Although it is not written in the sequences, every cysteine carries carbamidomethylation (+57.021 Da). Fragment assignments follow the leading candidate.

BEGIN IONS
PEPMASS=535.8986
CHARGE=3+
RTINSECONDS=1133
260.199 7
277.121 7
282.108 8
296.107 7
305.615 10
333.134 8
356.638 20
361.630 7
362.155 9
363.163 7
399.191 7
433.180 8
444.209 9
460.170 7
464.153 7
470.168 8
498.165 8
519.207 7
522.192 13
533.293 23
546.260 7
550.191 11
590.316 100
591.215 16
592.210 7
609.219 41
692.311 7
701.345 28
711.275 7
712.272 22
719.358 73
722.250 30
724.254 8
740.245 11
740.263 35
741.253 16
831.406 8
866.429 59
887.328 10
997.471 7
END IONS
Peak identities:
mz,ion
260.20,y2
533.29,y5
590.32,y6
719.36,y7
866.43,y8
997.47,y9
362.16,b3
522.19,b4
609.22,b5
740.26,b6
887.33,b7
701.35,y7-H2O
591.22,b5-H2O
296.11,b5-H2O++
722.25,b6-H2O
361.63,b6-H2O++
712.27,a6
277.12,internal-FE
Peptide: SHHCSMFEGGDTLK
Match probability: 99%
PTMs: only the fixed ones
Precursor mass error: +1.7 ppm
Backbone bonds with an ion: 8 of 13
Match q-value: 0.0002
Observed mass: 1604.674 Da
Order not fixed by the main ion series: S1-H3, G10-T12, L13-K14

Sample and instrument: The specimen is from Adineta vaga. Bdelloid rotifer Adineta vaga was exposed to X-ray radiation and its soluble proteome was compared with non-irradiated animals at several times after irradiation. The aim was to find proteins induced by ionizing radiation, such as a horizontally acquired DNA ligase. Protein digestion was performed with trypsin. Source instrument: timsTOF Pro.